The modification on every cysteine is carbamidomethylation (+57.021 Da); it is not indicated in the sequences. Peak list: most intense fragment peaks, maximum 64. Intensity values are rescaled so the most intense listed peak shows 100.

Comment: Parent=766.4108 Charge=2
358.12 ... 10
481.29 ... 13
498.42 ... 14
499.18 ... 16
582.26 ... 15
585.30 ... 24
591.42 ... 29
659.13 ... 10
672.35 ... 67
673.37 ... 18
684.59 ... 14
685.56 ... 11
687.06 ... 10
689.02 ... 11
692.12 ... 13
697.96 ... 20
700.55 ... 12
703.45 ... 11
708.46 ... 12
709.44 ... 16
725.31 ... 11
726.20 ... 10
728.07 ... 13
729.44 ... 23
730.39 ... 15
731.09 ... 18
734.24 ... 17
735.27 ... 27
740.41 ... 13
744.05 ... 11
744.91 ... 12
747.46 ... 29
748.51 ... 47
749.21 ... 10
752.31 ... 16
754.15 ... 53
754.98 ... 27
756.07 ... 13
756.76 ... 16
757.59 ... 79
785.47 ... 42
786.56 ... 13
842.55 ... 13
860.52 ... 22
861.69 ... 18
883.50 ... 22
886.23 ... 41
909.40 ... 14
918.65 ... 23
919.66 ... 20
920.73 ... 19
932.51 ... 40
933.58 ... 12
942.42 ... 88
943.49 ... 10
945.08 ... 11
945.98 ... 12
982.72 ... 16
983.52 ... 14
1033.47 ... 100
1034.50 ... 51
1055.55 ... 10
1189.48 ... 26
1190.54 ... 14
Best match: IGATGVTFISSGALTH
Match probability: 99%
PTMs: none
Chemical formula: C68H110N18O22
Mass error: +1.9 ppm
Share of listed intensity explained: 37%
Backbone bonds with an ion: 6 of 15
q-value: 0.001
Protein's organism: Ceratopteris richardii
Measured neutral mass: 1530.807 Da
Termini: one end was not made by the enzyme
Fragment annotation: 481.29 = b6-H2O, 498.42 = y5, 499.18 = b6, 582.26 = b7-H2O, 585.30 = y6, 672.35 = y7, 673.37 = y7 13C, 729.44 = b8-H2O, 747.46 = b8, 757.59 = precursor-H2O++, 785.47 = y8, 786.56 = y8 13C, 842.55 = b9-H2O, 860.52 = b9, 932.51 = y9, 933.58 = y9 13C, 1033.47 = y10

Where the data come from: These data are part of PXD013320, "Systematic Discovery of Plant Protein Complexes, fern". Species sampled: Ceratopteris richardii. Sample conditions: run type: fraction series; material: frond extract; extract: native extract, size exclusion chromatography. Protease for the digest: trypsin. Instrument: Orbitrap Fusion. Low-resolution MS/MS; allow 0.5 m/z on fragment masses.